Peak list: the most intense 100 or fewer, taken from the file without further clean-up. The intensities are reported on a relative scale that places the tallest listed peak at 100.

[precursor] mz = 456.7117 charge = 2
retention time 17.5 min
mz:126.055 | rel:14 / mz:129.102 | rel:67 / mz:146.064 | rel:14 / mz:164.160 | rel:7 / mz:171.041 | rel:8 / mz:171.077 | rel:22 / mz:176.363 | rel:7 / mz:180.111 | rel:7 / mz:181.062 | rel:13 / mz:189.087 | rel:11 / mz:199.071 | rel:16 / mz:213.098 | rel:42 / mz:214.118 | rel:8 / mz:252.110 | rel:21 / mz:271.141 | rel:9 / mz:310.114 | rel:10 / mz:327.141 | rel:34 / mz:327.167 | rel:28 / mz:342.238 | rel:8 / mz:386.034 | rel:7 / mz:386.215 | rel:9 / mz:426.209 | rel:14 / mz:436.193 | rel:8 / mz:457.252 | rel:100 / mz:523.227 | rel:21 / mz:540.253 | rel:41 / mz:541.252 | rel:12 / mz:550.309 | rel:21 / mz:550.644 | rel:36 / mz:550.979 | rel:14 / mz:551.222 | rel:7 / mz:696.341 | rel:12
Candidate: ESGVNVNHG, probability 99%
PTMs: none; Molecular formula: C36H57N13O15; Theoretical neutral mass: 911.4097 Da; Share of listed intensity explained: 34%; Source protein: Probable histone-binding protein Caf1 (LOC113509042, A0A7E5X604); Residues: 424-432; Taxon: Trichoplusia ni; Measured neutral mass: 911.409 Da; Peptide ends: one end was not made by the enzyme; Residues whose order the peaks leave open: E1-S2, G3-V4, H8-G9
Fragment ions: 189.087 a2; 199.071 b2-H2O; 213.098 y2; 271.141 internal GVN; 310.114 y3-NH3; 327.141 y3; 426.209 y4; 523.227 y5-NH3; 540.253 y5; 541.252 y5 isotope; 696.341 y7

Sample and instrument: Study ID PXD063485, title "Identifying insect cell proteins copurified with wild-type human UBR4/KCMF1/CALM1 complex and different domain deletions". Sample: Trichoplusia ni. Sample conditions: strain: High Five cells; material: purified recombinant human UBR4/KCMF1/CALM1 complex with copurified insect proteins; extract: HisTrap affinity and size-exclusion purification. Protease: Asp-N. MS instrument: Orbitrap Exploris 480 | fragmentation: HCD.